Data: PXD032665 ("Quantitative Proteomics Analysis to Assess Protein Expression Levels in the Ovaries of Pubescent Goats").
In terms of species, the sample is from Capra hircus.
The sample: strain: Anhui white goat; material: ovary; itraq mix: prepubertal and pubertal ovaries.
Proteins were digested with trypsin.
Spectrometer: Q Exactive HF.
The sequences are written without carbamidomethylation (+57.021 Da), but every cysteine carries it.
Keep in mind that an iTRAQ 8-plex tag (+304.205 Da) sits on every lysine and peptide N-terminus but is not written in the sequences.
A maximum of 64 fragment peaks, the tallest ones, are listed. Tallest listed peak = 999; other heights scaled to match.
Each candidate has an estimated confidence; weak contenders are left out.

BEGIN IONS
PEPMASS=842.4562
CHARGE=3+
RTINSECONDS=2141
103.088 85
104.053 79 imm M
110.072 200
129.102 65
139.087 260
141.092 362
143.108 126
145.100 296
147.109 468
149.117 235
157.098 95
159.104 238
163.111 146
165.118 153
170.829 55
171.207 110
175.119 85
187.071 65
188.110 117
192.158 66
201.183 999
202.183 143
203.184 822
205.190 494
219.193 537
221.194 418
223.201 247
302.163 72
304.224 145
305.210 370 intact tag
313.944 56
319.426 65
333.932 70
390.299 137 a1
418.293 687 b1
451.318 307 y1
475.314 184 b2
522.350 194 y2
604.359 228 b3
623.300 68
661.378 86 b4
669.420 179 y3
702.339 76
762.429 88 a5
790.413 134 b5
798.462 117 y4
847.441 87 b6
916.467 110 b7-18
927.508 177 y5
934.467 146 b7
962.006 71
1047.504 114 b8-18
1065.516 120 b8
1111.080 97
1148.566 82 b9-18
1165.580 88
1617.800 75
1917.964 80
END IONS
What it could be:
1. LGEGEGSMTKEEFAK (99%)
Mods: only the fixed ones
Theoretical neutral mass: 2524.3611 Da
Error: -5.7 ppm
Share of listed intensity explained: 32%
Bonds covered: 13 of 14
Neutral mass: 2524.347 Da
Residues the ladder does not order: T9-K10